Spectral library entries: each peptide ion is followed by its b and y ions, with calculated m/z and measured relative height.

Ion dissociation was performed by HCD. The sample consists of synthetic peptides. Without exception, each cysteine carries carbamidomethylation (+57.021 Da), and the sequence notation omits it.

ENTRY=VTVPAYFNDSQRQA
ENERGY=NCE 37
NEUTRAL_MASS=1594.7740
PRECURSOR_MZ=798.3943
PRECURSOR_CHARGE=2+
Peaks
1. 201.123: 33 [b2]
2. 218.114: 4 [y2]
3. 374.215: 11 [y3]
4. 397.245: 3 [b4]
5. 483.225: 5 [y8^2]
6. 502.273: 8 [y4]
7. 589.305: 73 [y5]
8. 648.802: 13 [y11^2]
9. 704.332: 20 [y6]
10. 818.375: 49 [y7]
11. 965.444: 73 [y8]
12. 1128.507: 70 [y9]
13. 1199.544: 46 [y10]
14. 1296.597: 100 [y11]
15. 1395.665: 6 [y12]
$$$$

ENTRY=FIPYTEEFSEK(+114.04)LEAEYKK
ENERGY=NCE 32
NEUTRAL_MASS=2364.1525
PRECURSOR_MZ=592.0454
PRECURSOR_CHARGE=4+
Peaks
1. 147.113: 31 [y1]
2. 261.160: 67 [b2]
3. 275.208: 30 [y2]
4. 319.679: 10 [y5^2]
5. 358.213: 5 [b3]
6. 438.271: 44 [y3]
7. 440.742: 4 [y7^2]
8. 446.902: 6 [y10^3]
9. 561.811: 40 [y8^2]
10. 567.314: 31 [y4]
11. 626.333: 17 [y9^2]
12. 638.351: 76 [y5]
13. 669.849: 68 [y10^2]
14. 702.341: 67 [y16^3]
15. 743.383: 34 [y11^2]
16. 767.393: 94 [y6]
17. 807.904: 30 [y12^2]
18. 864.412: 5 [b13^2]
19. 872.425: 30 [y13^2]
20. 880.477: 80 [y7]
21. 922.949: 100 [y14^2]
22. 1004.481: 50 [y15^2]
23. 1122.615: 28 [y8]
24. 1251.658: 13 [y9]
25. 1338.690: 23 [y10]
26. 1485.758: 7 [y11]
27. 1614.801: 5 [y12]
$$$$

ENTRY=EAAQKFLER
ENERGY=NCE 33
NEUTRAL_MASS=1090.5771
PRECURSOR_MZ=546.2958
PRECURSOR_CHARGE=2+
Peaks
1. 175.119: 45 [y1]
2. 201.087: 23 [b2]
3. 272.124: 6 [b3]
4. 304.162: 13 [y2]
5. 346.708: 5 [y5^2]
6. 400.183: 2 [b4]
7. 410.737: 4 [y6^2]
8. 417.246: 31 [y3]
9. 446.256: 25 [y7^2]
10. 481.775: 19 [y8^2]
11. 528.278: 4 [b5]
12. 564.314: 100 [y4]
13. 692.409: 85 [y5]
14. 788.430: 2 [b7]
15. 820.468: 29 [y6]
16. 891.505: 32 [y7]
17. 917.473: 2 [b8]
18. 962.542: 3 [y8]
$$$$

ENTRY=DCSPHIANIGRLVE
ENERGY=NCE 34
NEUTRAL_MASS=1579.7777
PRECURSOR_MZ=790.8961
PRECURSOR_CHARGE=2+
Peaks
1. 148.060: 4 [y1]
2. 247.129: 3 [y2]
3. 276.065: 15 [b2]
4. 363.097: 9 [b3]
5. 460.150: 2 [b4]
6. 561.325: 27 [y10^2]
7. 573.336: 20 [y5]
8. 597.209: 42 [b5]
9. 609.851: 34 [y11^2]
10. 611.293: 17 [b11^2]
11. 653.367: 5 [y12^2]
12. 667.835: 11 [b12^2]
13. 686.420: 10 [y6]
14. 710.293: 12 [b6]
15. 717.370: 8 [b13^2]
16. 733.383: 11 [y13^2]
17. 781.330: 5 [b7]
18. 800.462: 27 [y7]
19. 871.500: 100 [y8]
20. 895.373: 4 [b8]
21. 984.584: 58 [y9]
22. 1008.457: 3 [b9]
23. 1121.643: 20 [y10]
24. 1218.695: 21 [y11]
25. 1305.727: 4 [y12]
$$$$

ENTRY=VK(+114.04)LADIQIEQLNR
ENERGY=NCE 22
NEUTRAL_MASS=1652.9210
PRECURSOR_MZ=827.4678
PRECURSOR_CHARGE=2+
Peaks
1. 175.119: 6 [y1]
2. 289.162: 12 [y2]
3. 342.214: 46 [b2]
4. 402.246: 8 [y3]
5. 455.298: 29 [b3]
6. 526.335: 22 [b4]
7. 530.305: 18 [y4]
8. 641.362: 22 [b5]
9. 656.865: 2 [y11^2]
10. 659.347: 31 [y5]
11. 754.446: 33 [b6]
12. 772.431: 22 [y6]
13. 777.934: 31 [y12^2]
14. 882.504: 17 [b7]
15. 900.490: 44 [y7]
16. 995.588: 20 [b8]
17. 1013.574: 31 [y8]
18. 1124.631: 11 [b9]
19. 1128.601: 40 [y9]
20. 1199.638: 66 [y10]
21. 1252.690: 8 [b10]
22. 1312.722: 100 [y11]
23. 1365.774: 8 [b11]
24. 1479.817: 5 [b12]
$$$$

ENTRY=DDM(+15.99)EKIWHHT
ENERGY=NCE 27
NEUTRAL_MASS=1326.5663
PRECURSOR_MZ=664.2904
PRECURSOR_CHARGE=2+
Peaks
1. 231.061: 8 [b2]
2. 257.124: 100 [y2]
3. 378.097: 26 [b3]
4. 394.183: 30 [y3]
5. 411.224: 3 [y6^2]
6. 475.746: 7 [y7^2]
7. 507.139: 16 [b4]
8. 536.232: 6 [b8^2]
9. 549.263: 32 [y8^2]
10. 580.263: 32 [y4]
11. 604.761: 63 [b9^2]
12. 606.777: 29 [y9^2]
13. 635.234: 7 [b5]
14. 693.347: 29 [y5]
15. 748.318: 25 [b6]
16. 821.442: 18 [y6]
17. 934.398: 13 [b7]
18. 950.484: 9 [y7]
19. 1071.456: 59 [b8]
$$$$

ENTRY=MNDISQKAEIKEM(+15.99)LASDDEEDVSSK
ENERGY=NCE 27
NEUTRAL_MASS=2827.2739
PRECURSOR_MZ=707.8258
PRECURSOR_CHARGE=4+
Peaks
1. 147.113: 8 [y1]
2. 234.145: 12 [y2]
3. 246.091: 29 [b2]
4. 321.177: 38 [y3]
5. 361.118: 33 [b3]
6. 420.245: 21 [y4]
7. 474.202: 8 [b4]
8. 509.237: 4 [b9^2]
9. 535.272: 42 [y5]
10. 549.941: 8 [b14^3]
11. 555.725: 4 [y10^2]
12. 573.620: 8 [b15^3]
13. 602.631: 4 [b16^3]
14. 640.973: 8 [b17^3]
15. 664.315: 58 [y6]
16. 679.315: 8 [b18^3]
17. 767.866: 8 [b13^2]
18. 785.700: 25 [y21^3]
19. 793.357: 29 [y7]
20. 817.387: 8 [b7]
21. 823.395: 21 [y22^3]
22. 824.408: 29 [b14^2]
23. 849.872: 4 [y15^2]
24. 859.926: 12 [b15^2]
25. 861.737: 58 [y23^3]
26. 888.424: 8 [b8]
27. 894.730: 17 [b24^3]
28. 899.752: 100 [y24^3]
29. 906.414: 38 [y16^2]
30. 908.384: 29 [y8]
31. 960.956: 12 [b17^2]
32. 970.936: 4 [y17^2]
33. 1006.454: 12 [y18^2]
34. 1017.467: 8 [b9]
35. 1018.469: 25 [b18^2]
36. 1023.411: 21 [y9]
37. 1070.502: 8 [y19^2]
38. 1082.990: 8 [b19^2]
39. 1110.443: 71 [y10]
40. 1130.551: 8 [b10]
41. 1181.480: 12 [y11]
$$$$

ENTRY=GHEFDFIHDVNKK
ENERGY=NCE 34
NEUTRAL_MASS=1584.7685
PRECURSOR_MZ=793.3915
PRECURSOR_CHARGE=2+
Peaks
1. 195.088: 100 [b2]
2. 275.208: 8 [y2]
3. 324.130: 46 [b3]
4. 389.251: 10 [y3]
5. 471.199: 4 [b4]
6. 488.319: 9 [y4]
7. 549.736: 4 [b9^2]
8. 586.226: 14 [b5]
9. 603.346: 9 [y5]
10. 733.294: 11 [b6]
11. 740.405: 21 [y6]
12. 846.378: 6 [b7]
13. 853.489: 6 [y7]
14. 1000.557: 8 [y8]
15. 1098.464: 5 [b9]
16. 1115.584: 9 [y9]
17. 1262.653: 12 [y10]
18. 1391.695: 11 [y11]
$$$$

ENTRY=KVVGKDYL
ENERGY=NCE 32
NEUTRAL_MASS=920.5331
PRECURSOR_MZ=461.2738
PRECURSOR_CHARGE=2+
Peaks
1. 132.102: 21 [y1]
2. 228.171: 21 [b2]
3. 295.165: 21 [y2]
4. 314.195: 6 [b6^2]
5. 327.239: 9 [b3]
6. 384.261: 9 [b4]
7. 395.727: 12 [b7^2]
8. 410.192: 3 [y3]
9. 512.355: 9 [b5]
10. 538.287: 26 [y4]
11. 595.309: 65 [y5]
12. 627.382: 12 [b6]
13. 694.377: 100 [y6]
14. 790.446: 9 [b7]
15. 793.445: 38 [y7]
$$$$

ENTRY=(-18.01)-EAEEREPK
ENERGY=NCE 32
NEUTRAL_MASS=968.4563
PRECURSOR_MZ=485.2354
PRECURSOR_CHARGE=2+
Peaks
1. 147.113: 18 [y1]
2. 183.076: 15 [b2]
3. 244.166: 85 [y2]
4. 265.158: 5 [y4^2]
5. 312.119: 10 [b3]
6. 329.680: 17 [y5^2]
7. 363.656: 4 [b6^2]
8. 394.201: 9 [y6^2]
9. 429.719: 4 [y7^2]
10. 529.309: 16 [y4]
11. 597.263: 28 [b5]
12. 658.352: 12 [y5]
13. 726.305: 100 [b6]
14. 787.394: 6 [y6]
15. 823.358: 14 [b7]
$$$$

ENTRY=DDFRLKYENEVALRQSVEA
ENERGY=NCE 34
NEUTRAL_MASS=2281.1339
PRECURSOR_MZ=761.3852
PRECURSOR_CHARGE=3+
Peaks
1. 219.098: 11 [y2]
2. 231.061: 11 [b2]
3. 469.740: 14 [b7^2]
4. 591.283: 15 [b9^2]
5. 647.315: 35 [b5]
6. 655.804: 17 [b10^2]
7. 689.358: 22 [y6]
8. 705.338: 9 [b11^2]
9. 740.857: 5 [b12^2]
10. 775.410: 28 [b6]
11. 802.442: 41 [y7]
12. 873.479: 100 [y8]
13. 875.450: 19 [b14^2]
14. 938.473: 9 [b7]
15. 939.479: 9 [b15^2]
16. 972.547: 49 [y9]
17. 982.995: 22 [b16^2]
18. 1032.529: 14 [b17^2]
19. 1067.516: 14 [b8]
20. 1101.590: 14 [y10]
21. 1215.633: 11 [y11]
22. 1310.601: 5 [b10]
$$$$

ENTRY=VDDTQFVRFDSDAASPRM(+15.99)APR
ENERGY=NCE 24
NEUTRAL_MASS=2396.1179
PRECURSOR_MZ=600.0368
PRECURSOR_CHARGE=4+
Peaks
1. 215.103: 25 [b2]
2. 272.172: 1 [y2]
3. 330.130: 6 [b3]
4. 431.177: 3 [b4]
5. 481.241: 1 [b8^2]
6. 486.756: 10 [y9^2]
7. 531.591: 12 [y14^3]
8. 544.269: 2 [y10^2]
9. 559.236: 2 [b5]
10. 564.614: 9 [y15^3]
11. 587.785: 7 [y11^2]
12. 612.288: 1 [b10^2]
13. 613.637: 25 [y16^3]
14. 645.299: 2 [y12^2]
15. 656.323: 19 [y17^3]
16. 690.006: 25 [y18^3]
17. 718.833: 3 [y13^2]
18. 728.348: 95 [y19^3]
19. 766.690: 100 [y20^3]
$$$$

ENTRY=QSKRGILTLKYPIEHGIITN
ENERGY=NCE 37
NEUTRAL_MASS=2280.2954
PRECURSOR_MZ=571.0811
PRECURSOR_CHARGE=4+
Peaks
1. 133.061: 100 [y1]
2. 216.098: 12 [b2]
3. 234.108: 32 [y2]
4. 392.203: 3 [y7^2]
5. 430.263: 3 [b11^3]
6. 442.769: 7 [b8^2]
7. 499.311: 15 [b9^2]
8. 500.308: 4 [b13^3]
9. 543.323: 6 [b14^3]
10. 557.315: 4 [b5]
11. 563.359: 26 [b10^2]
12. 589.009: 21 [b15^3]
13. 608.016: 85 [b16^3]
14. 644.890: 32 [b11^2]
15. 645.711: 6 [b17^3]
16. 670.399: 7 [b6]
17. 693.417: 7 [b12^2]
18. 749.959: 4 [b13^2]
19. 783.484: 13 [b7]
20. 806.459: 12 [y14^2]
21. 814.480: 13 [b14^2]
22. 884.531: 7 [b8]
23. 911.520: 10 [b16^2]
24. 997.615: 19 [b9]
25. 1125.710: 6 [b10]
26. 1288.774: 3 [b11]
$$$$

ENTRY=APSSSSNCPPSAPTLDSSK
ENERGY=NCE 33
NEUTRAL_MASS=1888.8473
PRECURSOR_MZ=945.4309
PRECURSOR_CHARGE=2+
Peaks
1. 147.113: 3 [y1]
2. 169.097: 7 [b2]
3. 234.145: 5 [y2]
4. 256.129: 5 [b3]
5. 321.177: 11 [y3]
6. 343.161: 4 [b4]
7. 430.193: 3 [b5]
8. 436.204: 12 [y4]
9. 517.225: 2 [b6]
10. 549.288: 7 [y5]
11. 550.285: 7 [y11^2]
12. 630.300: 2 [y12^2]
13. 631.268: 8 [b7]
14. 650.336: 3 [y6]
15. 747.388: 57 [y7]
16. 791.299: 17 [b8]
17. 818.425: 15 [y8]
18. 888.352: 3 [b9]
19. 905.457: 10 [y9]
20. 909.912: 7 [y18^2]
21. 1002.510: 22 [y10]
22. 1072.436: 3 [b11]
23. 1099.563: 100 [y11]
24. 1143.474: 7 [b12]
25. 1259.594: 13 [y12]
26. 1373.637: 4 [y13]
27. 1460.669: 4 [y14]
28. 1547.701: 2 [y15]
$$$$